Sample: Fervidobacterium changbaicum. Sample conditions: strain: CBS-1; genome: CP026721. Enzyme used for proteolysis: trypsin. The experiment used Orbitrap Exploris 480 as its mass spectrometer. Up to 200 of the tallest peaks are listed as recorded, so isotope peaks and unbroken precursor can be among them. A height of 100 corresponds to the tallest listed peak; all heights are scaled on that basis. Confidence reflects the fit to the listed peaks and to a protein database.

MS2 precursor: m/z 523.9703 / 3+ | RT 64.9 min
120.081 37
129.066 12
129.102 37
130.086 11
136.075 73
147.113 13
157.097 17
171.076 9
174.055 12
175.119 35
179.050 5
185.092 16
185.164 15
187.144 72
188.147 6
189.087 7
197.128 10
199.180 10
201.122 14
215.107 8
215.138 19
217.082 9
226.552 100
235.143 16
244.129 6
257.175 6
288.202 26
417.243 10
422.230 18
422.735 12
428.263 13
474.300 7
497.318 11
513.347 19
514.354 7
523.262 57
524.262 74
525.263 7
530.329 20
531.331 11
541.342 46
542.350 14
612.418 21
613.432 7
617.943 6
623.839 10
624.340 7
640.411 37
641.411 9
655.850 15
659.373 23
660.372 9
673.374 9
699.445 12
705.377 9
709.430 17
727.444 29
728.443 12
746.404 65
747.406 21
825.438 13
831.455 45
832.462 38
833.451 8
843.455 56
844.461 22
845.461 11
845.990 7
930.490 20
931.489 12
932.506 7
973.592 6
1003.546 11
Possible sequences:
1. GRITIVSPSELEIR: 0.99
PTMs: none
Molecular formula: C68H120N20O22
Matched intensity: 41%
Bonds covered: 10 of 13
Residues the ladder does not order: G1-T4
Peak identities: 175.12 = y1, 288.20 = y2, 417.24 = y3, 530.33 = y4, 659.37 = y5, 746.40 = y6, 843.46 = y7, 422.23 = y7++, 930.49 = y8, 428.26 = b4, 541.34 = b5, 640.41 = b6, 727.44 = b7, 825.44 = y7-H2O, 709.43 = b7-H2O, 513.35 = a5, 612.42 = a6, 699.45 = a7, 422.74 = y7++ isotope, 514.35 = a5 isotope, 531.33 = y4 isotope, 542.35 = b5 isotope, 641.41 = b6 isotope, 660.37 = y5 isotope, 728.44 = b7 isotope, 747.41 = y6 isotope, 844.46 = y7 isotope, 845.46 = y7 2nd isotope, 931.49 = y8 isotope